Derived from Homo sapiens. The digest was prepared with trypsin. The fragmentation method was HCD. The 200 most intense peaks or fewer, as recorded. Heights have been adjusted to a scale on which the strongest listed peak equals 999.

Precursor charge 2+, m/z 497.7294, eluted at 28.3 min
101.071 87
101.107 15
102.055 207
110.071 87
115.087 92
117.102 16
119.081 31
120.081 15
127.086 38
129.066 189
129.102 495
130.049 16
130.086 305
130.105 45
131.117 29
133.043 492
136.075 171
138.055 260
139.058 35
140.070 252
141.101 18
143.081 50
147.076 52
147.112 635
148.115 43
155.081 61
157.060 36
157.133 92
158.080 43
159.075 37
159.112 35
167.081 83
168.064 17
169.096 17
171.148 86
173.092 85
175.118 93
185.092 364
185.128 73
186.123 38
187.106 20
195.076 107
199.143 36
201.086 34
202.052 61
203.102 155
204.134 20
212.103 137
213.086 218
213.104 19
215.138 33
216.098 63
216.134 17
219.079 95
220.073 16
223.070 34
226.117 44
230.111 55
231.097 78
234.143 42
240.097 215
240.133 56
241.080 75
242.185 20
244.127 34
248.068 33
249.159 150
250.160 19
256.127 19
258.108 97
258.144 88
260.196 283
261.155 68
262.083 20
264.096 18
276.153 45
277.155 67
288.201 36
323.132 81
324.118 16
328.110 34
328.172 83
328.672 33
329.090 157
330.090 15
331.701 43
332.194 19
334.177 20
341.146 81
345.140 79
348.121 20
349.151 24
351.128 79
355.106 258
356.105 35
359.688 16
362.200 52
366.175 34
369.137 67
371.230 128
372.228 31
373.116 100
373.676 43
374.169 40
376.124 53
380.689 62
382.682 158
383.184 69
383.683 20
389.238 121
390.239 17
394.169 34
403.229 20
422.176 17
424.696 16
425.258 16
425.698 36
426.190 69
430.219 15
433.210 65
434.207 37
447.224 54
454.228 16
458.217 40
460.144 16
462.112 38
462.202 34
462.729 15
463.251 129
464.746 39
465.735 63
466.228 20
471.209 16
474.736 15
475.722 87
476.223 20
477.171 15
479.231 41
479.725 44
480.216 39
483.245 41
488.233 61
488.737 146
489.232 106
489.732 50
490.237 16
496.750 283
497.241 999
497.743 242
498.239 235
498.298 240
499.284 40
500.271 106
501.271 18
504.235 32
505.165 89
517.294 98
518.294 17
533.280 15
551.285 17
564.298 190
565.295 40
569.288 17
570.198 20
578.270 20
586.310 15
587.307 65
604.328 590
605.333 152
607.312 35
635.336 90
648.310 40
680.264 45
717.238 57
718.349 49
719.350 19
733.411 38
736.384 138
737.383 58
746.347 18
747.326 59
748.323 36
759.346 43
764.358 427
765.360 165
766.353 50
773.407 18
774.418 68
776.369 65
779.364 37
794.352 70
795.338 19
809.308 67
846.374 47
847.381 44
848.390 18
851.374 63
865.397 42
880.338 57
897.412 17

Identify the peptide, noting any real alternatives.
#1 ETC[Carbamidomethyl]SQELK - confident

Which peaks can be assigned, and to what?
y1: 147.112
y5: 604.328
y1-18: 129.102
immonium C(cam): 133.043
y6: 764.358
y1-17: 130.086
y2: 260.196
b2-18: 213.086
a1: 102.055
y6 iso1: 765.360
y6(2+): 382.682
a2: 203.102
y5 iso1: 605.333
y3-18: 371.230
y3: 389.238
y4-17: 500.271
b3-18: 373.116
y4: 517.294
internal C[Carbamidomethyl]SQE: 505.165
immonium Q: 101.071
internal SQE: 345.140
b2: 231.097
y6(2+) iso1: 383.184
y7(2+): 433.210
y5-17: 587.307
y6-17: 747.326
y1-18 iso1: 130.105
y1 iso1: 148.115
y6-18(2+): 373.676
y7: 865.397
y4-18: 499.284
y6-17(2+): 374.169
y6-17 iso1: 748.323
y2-18: 242.185
y6(2+) iso2: 383.683
y6-18: 746.347
y4-17 iso1: 501.271
y4 iso1: 518.294
y3 iso1: 390.239
y7-17(2+): 424.696
b4-18: 460.144
internal TC[Carbamidomethyl]SQ: 477.171
immonium K: 101.107

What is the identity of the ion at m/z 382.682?
m/z 382.682 corresponds to y6(2+), i.e. the last 6 residues (CSQELK), charge 2+.

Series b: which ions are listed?
b2.

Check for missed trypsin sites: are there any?
No, none.

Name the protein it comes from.
Germinal-center associated nuclear protein (MCM3AP, O60318), residues 1187 to 1194.